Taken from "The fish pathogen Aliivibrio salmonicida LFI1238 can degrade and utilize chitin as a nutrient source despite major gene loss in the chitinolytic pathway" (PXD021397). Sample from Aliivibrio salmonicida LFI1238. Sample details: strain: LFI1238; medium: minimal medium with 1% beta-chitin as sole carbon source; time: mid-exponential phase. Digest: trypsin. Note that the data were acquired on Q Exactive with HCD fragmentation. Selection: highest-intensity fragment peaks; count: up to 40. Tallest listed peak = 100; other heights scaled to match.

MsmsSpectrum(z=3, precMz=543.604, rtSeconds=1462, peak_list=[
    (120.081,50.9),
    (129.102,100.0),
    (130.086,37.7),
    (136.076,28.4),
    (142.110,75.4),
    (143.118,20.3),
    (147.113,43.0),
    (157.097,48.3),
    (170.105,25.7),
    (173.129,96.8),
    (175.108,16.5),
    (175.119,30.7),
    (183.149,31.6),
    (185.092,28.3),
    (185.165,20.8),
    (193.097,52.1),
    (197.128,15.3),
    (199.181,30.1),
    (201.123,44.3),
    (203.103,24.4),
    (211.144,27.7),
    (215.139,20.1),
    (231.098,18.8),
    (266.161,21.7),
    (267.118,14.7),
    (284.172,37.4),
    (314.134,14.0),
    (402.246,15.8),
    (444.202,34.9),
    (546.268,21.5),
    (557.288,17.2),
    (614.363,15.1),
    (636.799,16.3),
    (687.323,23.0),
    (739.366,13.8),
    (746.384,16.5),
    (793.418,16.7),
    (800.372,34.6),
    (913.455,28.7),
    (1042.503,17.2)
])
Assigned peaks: 129.102 = a2; 157.097 = b2; 147.113 = y1; 130.086 = y1-NH3; 284.172 = y2; 444.202 = y3; 800.372 = y6; 913.455 = y7; 687.323 = y11 2+; 266.161 = y2-H2O; 557.288 = y4; 1042.503 = y8; 636.799 = y10 2+
Possible sequences:
  VGVTTEELDQIC(cam)HK [near certain]
Matched intensity: 37%; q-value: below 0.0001; Precursor neutral mass: 1627.790 Da